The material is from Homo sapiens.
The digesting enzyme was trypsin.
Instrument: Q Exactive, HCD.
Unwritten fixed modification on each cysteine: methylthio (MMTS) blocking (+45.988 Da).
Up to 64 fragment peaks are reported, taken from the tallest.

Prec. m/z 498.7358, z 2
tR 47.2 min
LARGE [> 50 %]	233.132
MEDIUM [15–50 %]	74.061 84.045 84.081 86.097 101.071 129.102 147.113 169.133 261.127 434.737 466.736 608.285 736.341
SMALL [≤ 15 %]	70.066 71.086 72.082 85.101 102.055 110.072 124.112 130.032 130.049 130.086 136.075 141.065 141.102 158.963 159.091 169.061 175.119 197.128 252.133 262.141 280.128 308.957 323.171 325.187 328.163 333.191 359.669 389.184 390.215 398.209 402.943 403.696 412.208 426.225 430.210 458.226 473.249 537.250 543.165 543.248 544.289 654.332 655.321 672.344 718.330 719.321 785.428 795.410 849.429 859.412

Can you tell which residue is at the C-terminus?
The residue is lysine (K).

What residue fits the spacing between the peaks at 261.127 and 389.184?
The spacing comes out at 128.057. That corresponds to glutamine (Q), residue mass 128.059.

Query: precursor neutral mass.
Applying (m/z − 1.00728) × 2 yields 995.457 Da.

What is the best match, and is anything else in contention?
1. M(ox)LQAM(ox)GWK (confidence 99%)

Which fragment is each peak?
84.05: Q-NH3 immonium
84.08: K-NH3 immonium
86.10: L/I immonium
101.07: Q immonium
129.10: y1-H2O
130.09: y1-NH3
147.11: y1
159.09: W immonium
197.13: b2-CH4SO
233.13: a2
261.13: b2
325.19: b3-CH4SO
333.19: y2
389.18: b3
390.22: y3
466.74: precursor-CH4SO 2+
473.25: y4-CH4SO
537.25: y4
544.29: y5-CH4SO
608.29: y5
672.34: y6-CH4SO
719.32: y6-NH3
736.34: y6
785.43: y7-CH4SO
849.43: y7

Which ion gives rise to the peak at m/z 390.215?
The annotation at m/z 390.215 is y3, which stands for the last 3 residues (GWK), charge 1+.

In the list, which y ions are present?
y1, y2, y3, y4, y5, y6 and y7.

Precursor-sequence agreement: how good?
Theoretical m/z = 498.7357, thus error = +0.2 ppm.

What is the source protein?
RNA-binding protein 10 (RBM10, P98175), residues 865 to 872.